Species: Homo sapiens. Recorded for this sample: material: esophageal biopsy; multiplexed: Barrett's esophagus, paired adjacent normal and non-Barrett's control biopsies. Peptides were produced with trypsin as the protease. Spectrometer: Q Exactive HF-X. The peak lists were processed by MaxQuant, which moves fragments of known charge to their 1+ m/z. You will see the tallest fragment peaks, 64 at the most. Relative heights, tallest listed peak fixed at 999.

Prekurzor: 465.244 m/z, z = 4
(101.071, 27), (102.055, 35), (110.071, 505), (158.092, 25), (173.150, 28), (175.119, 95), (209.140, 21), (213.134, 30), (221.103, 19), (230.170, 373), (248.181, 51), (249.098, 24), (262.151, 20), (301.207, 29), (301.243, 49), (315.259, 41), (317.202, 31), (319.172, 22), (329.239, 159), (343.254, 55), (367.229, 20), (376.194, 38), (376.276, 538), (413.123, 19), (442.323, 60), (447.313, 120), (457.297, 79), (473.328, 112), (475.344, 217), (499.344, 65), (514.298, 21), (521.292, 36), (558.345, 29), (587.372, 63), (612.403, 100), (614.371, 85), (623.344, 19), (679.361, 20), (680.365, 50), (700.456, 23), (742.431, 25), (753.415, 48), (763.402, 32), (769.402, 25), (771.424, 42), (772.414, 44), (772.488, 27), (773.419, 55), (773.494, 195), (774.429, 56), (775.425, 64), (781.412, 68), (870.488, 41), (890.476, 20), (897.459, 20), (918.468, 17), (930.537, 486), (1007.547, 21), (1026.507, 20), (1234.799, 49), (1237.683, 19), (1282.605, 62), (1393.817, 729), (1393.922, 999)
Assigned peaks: y1+ +K(tmt) at 376.276 | y2+ +A at 447.313 | b1+ +(tmt)-V at 329.239 | b2+ +L at 442.323 | b3+ +G at 499.344 | b4+ +D at 614.371 | b5+ +Q at 742.431 | b6+ +Q at 870.488 | b7+ +H at 1007.547 | b9+ +C(cam)D at 1282.605 | y3-H2O+ at 558.345 | a1+ at 301.243 | HC(cam)D internal at 413.123 | imm Q at 101.071 | imm E at 102.055 | imm H at 110.071 | tag ion at 230.170
Putative peptide: (tmt)-VLGDQQHC(cam)DEAK(tmt)
Match confidence: very strong
PTMs: a TMT 6/10/11-plex tag on the N-terminus, carbamidomethylation on C8 and a TMT 6/10/11-plex tag on K12 | Theoretical neutral mass: 1856.9456 Da | Taxon: Homo sapiens | Peptide ends: one end was not made by the enzyme | Order not shown by the fragments: C8-D9